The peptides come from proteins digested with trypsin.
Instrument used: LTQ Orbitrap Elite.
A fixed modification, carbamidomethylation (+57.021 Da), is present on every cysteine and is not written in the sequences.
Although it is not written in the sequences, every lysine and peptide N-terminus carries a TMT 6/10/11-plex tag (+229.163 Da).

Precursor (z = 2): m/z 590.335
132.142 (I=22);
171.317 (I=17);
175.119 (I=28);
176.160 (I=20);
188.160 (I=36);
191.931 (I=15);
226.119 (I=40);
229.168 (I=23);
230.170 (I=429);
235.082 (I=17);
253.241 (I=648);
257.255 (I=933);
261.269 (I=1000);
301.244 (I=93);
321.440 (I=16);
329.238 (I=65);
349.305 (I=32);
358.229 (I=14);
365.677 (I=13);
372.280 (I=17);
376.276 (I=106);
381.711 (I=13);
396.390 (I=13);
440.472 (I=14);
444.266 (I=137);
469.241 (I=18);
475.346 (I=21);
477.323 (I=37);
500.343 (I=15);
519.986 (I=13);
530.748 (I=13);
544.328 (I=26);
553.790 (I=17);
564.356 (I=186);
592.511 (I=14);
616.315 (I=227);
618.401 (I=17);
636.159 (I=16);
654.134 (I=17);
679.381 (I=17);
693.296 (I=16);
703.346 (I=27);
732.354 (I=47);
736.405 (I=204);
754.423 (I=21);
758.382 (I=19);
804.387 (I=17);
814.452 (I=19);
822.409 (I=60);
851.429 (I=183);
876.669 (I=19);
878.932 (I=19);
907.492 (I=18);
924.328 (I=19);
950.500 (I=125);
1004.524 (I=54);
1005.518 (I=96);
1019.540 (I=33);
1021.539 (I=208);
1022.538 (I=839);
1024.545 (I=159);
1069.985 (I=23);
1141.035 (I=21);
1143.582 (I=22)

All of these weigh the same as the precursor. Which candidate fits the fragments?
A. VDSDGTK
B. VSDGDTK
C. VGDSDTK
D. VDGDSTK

Choose D, VDGDSTK.

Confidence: 0.99
Peak assignments: {"376.28": "y1", "477.32": "y2", "564.36": "y3", "679.38": "y4", "736.41": "y5", "851.43": "y6", "329.24": "b1", "444.27": "b2", "616.32": "b4", "703.35": "b5", "804.39": "b6", "301.24": "a1", "230.17": "tag ion"}